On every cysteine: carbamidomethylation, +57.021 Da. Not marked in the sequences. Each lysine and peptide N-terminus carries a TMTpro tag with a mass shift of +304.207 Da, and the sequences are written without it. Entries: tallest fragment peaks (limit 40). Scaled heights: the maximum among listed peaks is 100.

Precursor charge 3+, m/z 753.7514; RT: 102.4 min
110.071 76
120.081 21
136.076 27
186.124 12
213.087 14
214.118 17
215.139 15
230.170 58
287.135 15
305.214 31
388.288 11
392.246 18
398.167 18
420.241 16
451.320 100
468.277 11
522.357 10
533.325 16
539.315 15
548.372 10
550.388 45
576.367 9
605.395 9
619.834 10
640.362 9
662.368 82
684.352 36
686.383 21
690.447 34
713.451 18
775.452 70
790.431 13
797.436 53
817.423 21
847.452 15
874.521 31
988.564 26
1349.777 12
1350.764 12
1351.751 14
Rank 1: DIEIVNVQDSEYVK [99%]
PTMs: only the fixed ones; Error: +1.4 ppm; Backbone bonds with an ion: 9 of 13; Taxon: Homo sapiens; Residues the ladder does not order: V7-E11
Labelled peaks:
451.320 y1
662.368 b3
775.452 b4
550.388 y2
874.521 b5
305.214 whole tag
136.076 immonium Y
988.564 b6
713.451 y3
392.246 a1
214.118 internal VN
533.325 b2
420.241 b1
790.431 y11-H2O^2
186.124 internal VN-CO

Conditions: In terms of species, the sample is from Homo sapiens. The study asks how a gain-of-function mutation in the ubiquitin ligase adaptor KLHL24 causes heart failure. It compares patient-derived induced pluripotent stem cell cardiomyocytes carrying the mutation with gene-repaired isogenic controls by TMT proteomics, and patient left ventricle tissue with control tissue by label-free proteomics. Protease for the digest: trypsin. Spectra were acquired by HCD fragmentation; the instrument was Orbitrap Exploris 480.